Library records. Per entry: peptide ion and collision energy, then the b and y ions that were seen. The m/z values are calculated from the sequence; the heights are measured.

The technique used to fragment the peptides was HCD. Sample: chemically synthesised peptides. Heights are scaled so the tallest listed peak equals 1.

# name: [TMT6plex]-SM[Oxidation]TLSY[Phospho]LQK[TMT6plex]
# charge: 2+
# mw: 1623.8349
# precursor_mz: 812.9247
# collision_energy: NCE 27
    m/z (Th)       Height   assignment
     317.202         0.37           b1
     376.276         1.00           y1
     464.238         0.34           b2
     504.334         0.28           y2
     565.285         0.25           b3
     617.418         0.19           y3
     678.369         0.42           b4
     947.480         0.39           y5
    1008.431         0.05           b6
    1060.564         0.16           y6
    1121.515         0.07           b7
    1161.612         0.17           y7
    1249.574         0.20           b8
    1308.647         0.07           y8

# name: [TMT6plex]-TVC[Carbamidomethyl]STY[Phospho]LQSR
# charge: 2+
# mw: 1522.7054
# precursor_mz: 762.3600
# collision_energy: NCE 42
    m/z (Th)       Height   assignment
     175.119         1.00           y1
     262.151         0.42           y2
     331.218         0.87           b1
     390.210         0.15           y3
     430.286         0.45           b2
     503.294         0.12           y4
     590.317         0.31           b3
     677.349         0.28           b4
     746.323         0.07           y5
     778.397         0.47           b5
     934.403         0.18           y7
    1021.426         0.21           b6
    1094.434         0.10           y8
    1134.510         0.05           b7
    1193.502         0.11           y9

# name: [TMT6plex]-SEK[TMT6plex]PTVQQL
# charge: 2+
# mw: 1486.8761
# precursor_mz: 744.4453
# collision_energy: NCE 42
    m/z (Th)       Height   assignment
     132.102         0.18           y1
     260.160         0.10           y2
     317.202         0.38           b1
     446.245         0.67           b2
     450.781         0.14         b4^2
     501.305         1.00         b5^2
     550.839         0.48         b6^2
     614.869         0.47         b7^2
     678.898         0.08         b8^2
     685.388         0.07           y6
     803.503         0.21           b3
     900.555         0.05           b4
    1001.603         0.10           b5
    1042.646         0.03           y7
    1100.672         0.06           b6
    1171.688         0.01           y8
    1228.730         0.02           b7

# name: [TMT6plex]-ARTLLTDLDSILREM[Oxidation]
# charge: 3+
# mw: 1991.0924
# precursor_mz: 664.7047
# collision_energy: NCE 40
    m/z (Th)       Height   assignment
     166.053         0.05           y1
     229.158         0.08         b2^2
     279.682         0.09         b3^2
     301.207         0.03           b1
     336.224         0.06         b4^2
     392.766         0.07         b5^2
     443.290         0.06         b6^2
     451.197         0.03           y3
     457.308         0.02           b2
     500.803         1.00         b7^2
     557.345         0.11         b8^2
     558.356         0.02           b3
     564.281         0.05           y4
     614.859         0.58         b9^2
     658.375         0.46        b10^2
     671.440         0.04           b4
     677.365         0.03           y5
     714.917         0.09        b11^2
     764.397         0.09           y6
     771.459         0.07        b12^2
     879.424         0.05           y7
     992.508         0.03           y8
    1000.599         0.06           b7
    1228.710         0.03           b9
    1315.742         0.03          b10

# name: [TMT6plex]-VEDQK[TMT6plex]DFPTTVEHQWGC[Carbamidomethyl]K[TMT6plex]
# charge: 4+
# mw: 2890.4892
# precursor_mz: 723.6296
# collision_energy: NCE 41
    m/z (Th)       Height   assignment
     268.657         0.02         y2^2
     297.168         0.02         y3^2
     329.239         0.18           b1
     376.276         0.42           y1
     458.281         0.11           b2
     522.766         0.04         y6^2
     529.816         0.09         b5^2
     536.306         0.22           y2
     573.308         0.38           b3
     587.329         1.00         b6^2
     593.328         0.73           y3
     660.864         0.46         b7^2
     701.367         0.06           b4
     709.390         0.06         b8^2
     759.914         0.13         b9^2
     779.407         0.52           y4
     810.438         0.12        b10^2
     859.972         0.06        b11^2
     907.466         0.11           y5
     924.493         0.09        b12^2
    1044.525         0.02           y6
    1173.652         0.05           b6
    1320.720         0.02           b7

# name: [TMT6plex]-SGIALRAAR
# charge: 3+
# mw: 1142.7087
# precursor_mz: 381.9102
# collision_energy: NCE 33
    m/z (Th)       Height   assignment
     175.119         0.66           y1
     237.151         0.05         y4^2
     246.156         0.13           y2
     293.693         0.07         y5^2
     317.193         0.65           y3
     329.211         0.07         y6^2
     374.224         1.00           b2
     385.753         0.04         y7^2
     414.269         0.58         b6^2
     449.787         0.13         b7^2
     473.294         0.03           y4
     485.306         0.27         b8^2
     487.308         0.93           b3
     558.345         0.65           b4
     586.378         0.01           y5
     657.415         0.02           y6
     671.429         0.06           b5